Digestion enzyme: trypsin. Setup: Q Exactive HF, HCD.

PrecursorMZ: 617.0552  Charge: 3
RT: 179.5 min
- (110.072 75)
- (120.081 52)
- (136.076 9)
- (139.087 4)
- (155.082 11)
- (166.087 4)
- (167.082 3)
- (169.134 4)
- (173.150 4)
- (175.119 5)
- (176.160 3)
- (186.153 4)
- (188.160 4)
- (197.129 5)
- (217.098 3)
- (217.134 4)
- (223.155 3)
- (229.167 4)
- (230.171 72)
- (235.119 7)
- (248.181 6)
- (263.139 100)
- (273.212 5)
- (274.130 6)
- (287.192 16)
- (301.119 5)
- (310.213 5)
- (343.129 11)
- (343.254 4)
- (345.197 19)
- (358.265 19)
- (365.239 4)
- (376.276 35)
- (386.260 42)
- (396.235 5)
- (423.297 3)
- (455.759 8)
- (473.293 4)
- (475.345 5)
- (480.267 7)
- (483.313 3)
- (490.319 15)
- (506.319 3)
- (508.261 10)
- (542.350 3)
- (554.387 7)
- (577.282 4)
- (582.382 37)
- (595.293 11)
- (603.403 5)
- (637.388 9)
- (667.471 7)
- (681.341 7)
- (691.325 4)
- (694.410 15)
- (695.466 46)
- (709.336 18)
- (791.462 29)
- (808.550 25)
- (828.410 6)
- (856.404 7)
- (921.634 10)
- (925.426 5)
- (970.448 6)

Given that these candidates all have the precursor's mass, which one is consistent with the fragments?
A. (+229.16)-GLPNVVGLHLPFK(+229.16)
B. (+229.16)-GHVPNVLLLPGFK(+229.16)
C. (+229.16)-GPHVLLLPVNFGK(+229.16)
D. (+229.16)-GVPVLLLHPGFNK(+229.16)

D - (+229.16)-GVPVLLLHPGFNK(+229.16).

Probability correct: 99%
Peaks accounted for: [(110.072, "imm. H"), (120.081, "imm. F"), (155.082, "internal-PG"), (169.134, "internal-VP-CO"), (197.129, "internal-VP"), (230.171, "intact tag"), (235.119, "internal-HP"), (287.192, "b_1"), (310.213, "internal-PVL"), (358.265, "a_2"), (376.276, "y_1"), (386.260, "b_2"), (396.235, "y_5²⁺"), (423.297, "internal-PVLL"), (473.293, "y_2-NH3"), (483.313, "b_3"), (490.319, "y_2"), (554.387, "a_4"), (582.382, "b_4"), (637.388, "y_3"), (667.471, "a_5"), (694.410, "y_4"), (695.466, "b_5"), (791.462, "y_5"), (808.550, "b_6"), (921.634, "b_7")]